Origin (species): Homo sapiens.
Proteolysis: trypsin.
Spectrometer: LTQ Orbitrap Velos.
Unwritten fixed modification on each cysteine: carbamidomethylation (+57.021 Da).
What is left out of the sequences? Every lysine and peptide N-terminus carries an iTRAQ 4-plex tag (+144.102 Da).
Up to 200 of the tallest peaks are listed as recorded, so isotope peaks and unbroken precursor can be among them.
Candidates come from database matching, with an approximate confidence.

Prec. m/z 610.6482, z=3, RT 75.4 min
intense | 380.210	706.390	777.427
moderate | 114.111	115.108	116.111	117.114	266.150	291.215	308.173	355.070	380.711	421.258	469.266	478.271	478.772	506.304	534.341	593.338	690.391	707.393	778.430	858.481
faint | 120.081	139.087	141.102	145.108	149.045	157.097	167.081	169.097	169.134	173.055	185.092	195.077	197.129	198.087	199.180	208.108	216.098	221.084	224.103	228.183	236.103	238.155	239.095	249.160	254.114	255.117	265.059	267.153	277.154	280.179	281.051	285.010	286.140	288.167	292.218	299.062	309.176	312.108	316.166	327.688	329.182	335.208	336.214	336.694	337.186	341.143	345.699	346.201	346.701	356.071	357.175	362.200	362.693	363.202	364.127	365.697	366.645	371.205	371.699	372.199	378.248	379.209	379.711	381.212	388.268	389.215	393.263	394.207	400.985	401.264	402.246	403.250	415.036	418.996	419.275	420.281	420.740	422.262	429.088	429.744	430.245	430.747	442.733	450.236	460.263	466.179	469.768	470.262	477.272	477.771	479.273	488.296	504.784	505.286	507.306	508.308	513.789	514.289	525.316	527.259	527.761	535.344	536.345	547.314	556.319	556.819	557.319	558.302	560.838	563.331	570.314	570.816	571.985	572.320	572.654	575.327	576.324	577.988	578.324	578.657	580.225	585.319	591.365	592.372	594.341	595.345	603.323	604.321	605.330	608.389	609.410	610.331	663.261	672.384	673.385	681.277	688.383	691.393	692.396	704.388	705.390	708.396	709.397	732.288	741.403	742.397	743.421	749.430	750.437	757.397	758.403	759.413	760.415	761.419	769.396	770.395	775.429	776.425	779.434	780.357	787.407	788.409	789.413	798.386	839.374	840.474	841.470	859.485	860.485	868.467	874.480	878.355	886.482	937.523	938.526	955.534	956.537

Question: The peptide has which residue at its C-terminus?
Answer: K, lysine.

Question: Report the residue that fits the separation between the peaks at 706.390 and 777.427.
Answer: A difference of 71.037 is observed; it matches alanine (A), residue mass 71.037.

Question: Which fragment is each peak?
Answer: 706.390 (b5), 777.427 (b6), 380.210 (y6-H3PO4^2+), 707.393 (b5 iso1), 593.338 (y4), 506.304 (y3), 478.271 (y8-H3PO4^2+), 534.341 (b3), 690.391 (y5), 291.215 (y1), 421.258 (b2), 778.430 (b6 iso1), 117.114 (reporter ion), 380.711 (y6-H3PO4^2+ iso1), 114.111 (reporter ion), 308.173 (b1), 115.108 (reporter ion), 478.772 (y8-H3PO4^2+ iso1), 858.481 (y7-H3PO4), 116.111 (reporter ion), 345.699 (y5^2+), 759.413 (b6-H2O), 429.744 (y7-H3PO4^2+), 591.365 (b4), 594.341 (y4 iso1), 169.134 (int PV-CO), 145.108 (cleaved tag), 708.396 (b5 iso2), 507.306 (y3 iso1), 402.246 (y2-NH3), 535.344 (b3 iso1), 672.384 (y5-H2O), 691.393 (y5 iso1), 419.275 (y2), 955.534 (b8-H2O), 859.485 (y7-H3PO4 iso1), 167.081 (int PS-H2O), 575.327 (y4-H2O), 760.415 (b6-H2O iso1), 364.127 (int PVS(ph)), 185.092 (int PS), 527.259 (y8^2+), 422.262 (b2 iso1), 430.245 (y7-H3PO4^2+ iso1), 479.273 (y8-H3PO4^2+ iso2), 779.434 (b6 iso2), 346.201 (y5^2+ iso1), 197.129 (int PV), 381.212 (y6-H3PO4^2+ iso2), 749.430 (a6), 513.789 (y9-H3PO4^2+), 157.097 (int PS-CO), 401.264 (y2-H2O), 592.372 (b4 iso1), 956.537 (b8-H2O iso1), 488.296 (y3-H2O), 280.179 (a1), 292.218 (y1 iso1), 309.176 (b1 iso1), 286.140 (int LGD), 169.097 (int AP), 527.761 (y8^2+ iso1), 514.289 (y9-H3PO4^2+ iso1), 578.324 (precursor-H3PO4^3+ iso1), 874.480 (b7), 577.988 (precursor-H3PO4^3+), 336.694 (y5-H2O^2+), 288.167 (y4-H2O^2+), 173.055 (int GD), 141.102 (int AP-CO), 860.485 (y7-H3PO4 iso2), 393.263 (a2), 673.385 (y5-H2O iso1), 198.087 (int SQ-H2O), 595.345 (y4 iso2), 265.059 (int S(ph)P), 750.437 (a6 iso1), 337.186 (y5-NH3^2+), 692.396 (y5 iso2), 578.657 (precursor-H3PO4^3+ iso2), 403.250 (y2-NH3 iso1), 420.281 (y2 iso1), 688.383 (b5-H2O), 430.747 (y7-H3PO4^2+ iso2), 761.419 (b6-H2O iso2), 839.374 (y6-H2O), 216.098 (int SQ), 508.308 (y3 iso2), 357.175 (int LGDA), 709.397 (b5 iso3), 346.701 (y5^2+ iso2), 536.345 (b3 iso2)

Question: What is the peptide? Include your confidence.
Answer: YLLGDAPVS(ph)PSSQK, 99%

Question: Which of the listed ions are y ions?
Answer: y1, y2, y3, y4, y5 and y8.

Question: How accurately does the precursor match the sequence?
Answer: Theoretical m/z = 610.6478, thus error = +0.7 ppm.

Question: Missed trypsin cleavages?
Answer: None present.